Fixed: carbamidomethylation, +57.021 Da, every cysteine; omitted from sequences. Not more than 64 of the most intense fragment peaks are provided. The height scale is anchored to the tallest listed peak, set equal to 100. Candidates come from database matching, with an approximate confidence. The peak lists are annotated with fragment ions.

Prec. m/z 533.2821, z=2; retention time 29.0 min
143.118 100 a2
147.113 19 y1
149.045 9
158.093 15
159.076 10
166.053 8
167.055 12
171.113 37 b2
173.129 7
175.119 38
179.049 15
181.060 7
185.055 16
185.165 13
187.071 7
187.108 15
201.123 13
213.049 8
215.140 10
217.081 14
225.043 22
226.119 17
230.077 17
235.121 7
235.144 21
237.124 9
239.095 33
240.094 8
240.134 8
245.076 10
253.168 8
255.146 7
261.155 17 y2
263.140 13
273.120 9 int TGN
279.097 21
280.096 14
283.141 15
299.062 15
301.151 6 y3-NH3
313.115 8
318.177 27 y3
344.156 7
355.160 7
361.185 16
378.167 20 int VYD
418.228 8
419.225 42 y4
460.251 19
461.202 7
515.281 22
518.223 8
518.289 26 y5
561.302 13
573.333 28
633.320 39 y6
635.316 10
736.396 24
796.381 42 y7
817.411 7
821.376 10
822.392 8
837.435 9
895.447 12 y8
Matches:
1. GIVYDVTGNK (prob. 0.99)
Modifications: none | Monoisotopic mass: 1064.5502 Da | Bond coverage: 8 of 9 | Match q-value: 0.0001 | Protein match: Steroid-binding protein 3 (MMYC01_203223, A0A175W6X7) | Location: 28-37 | Observed mass: 1064.550 Da | Residues whose order the peaks leave open: G1-I2
Looks chimeric with: DNTYLVGER, 2+, precursor 533.76. Ions: 175.119 y1; 230.077 b2; 361.185 y3; 460.251 y4; 573.333 y5; 736.396 y6

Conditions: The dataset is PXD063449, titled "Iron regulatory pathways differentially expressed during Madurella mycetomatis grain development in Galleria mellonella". Source organism: Madurella mycetomatis. Recorded for this sample: strain: MM55; material: mycelia; treatment: iron limitation; time: 7 days; medium: iron-deplete yeast nitrogen base with glucose and glutamine, pH 6.5; extract: SDS lysate, FASP tryptic digest. The digestion used trypsin. Spectra were acquired by HCD fragmentation; the instrument was Q Exactive.